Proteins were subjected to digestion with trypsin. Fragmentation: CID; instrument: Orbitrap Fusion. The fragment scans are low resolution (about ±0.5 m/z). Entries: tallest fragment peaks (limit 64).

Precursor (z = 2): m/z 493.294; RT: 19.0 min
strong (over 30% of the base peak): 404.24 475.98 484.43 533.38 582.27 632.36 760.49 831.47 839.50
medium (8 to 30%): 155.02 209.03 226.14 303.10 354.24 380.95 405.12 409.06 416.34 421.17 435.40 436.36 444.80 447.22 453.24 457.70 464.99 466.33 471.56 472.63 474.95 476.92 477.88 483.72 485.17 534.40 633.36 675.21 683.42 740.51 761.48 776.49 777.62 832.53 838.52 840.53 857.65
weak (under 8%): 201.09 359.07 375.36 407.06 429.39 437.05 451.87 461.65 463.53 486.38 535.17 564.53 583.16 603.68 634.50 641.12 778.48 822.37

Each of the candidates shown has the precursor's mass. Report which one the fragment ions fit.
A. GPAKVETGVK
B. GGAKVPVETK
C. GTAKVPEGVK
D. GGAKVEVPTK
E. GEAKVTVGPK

Candidate A, GPAKVETGVK. The b and y ion matches total 17 for A, 4 for B, 6 for C, 4 for D and 3 for E.

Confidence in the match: confident, 99%
Annotated peaks: b2 (155.02) | b3 (226.14) | y3 (303.10) | b4 (354.24) | y7++ (380.95) | y4 (404.24) | y4 iso1 (405.12) | y8++ (416.34) | b5 (453.24) | y9++ (464.99) | precursor-H2O++ (484.43) | y5 (533.38) | y5 iso1 (534.40) | b6 (582.27) | b6 iso1 (583.16) | y6 (632.36) | y6 iso1 (633.36) | b7 (683.42) | b8 (740.51) | y7 (760.49) | y7 iso1 (761.48) | b9-NH3 (822.37) | y8 (831.47) | y8 iso1 (832.53) | b9 (839.50) | b9 iso1 (840.53)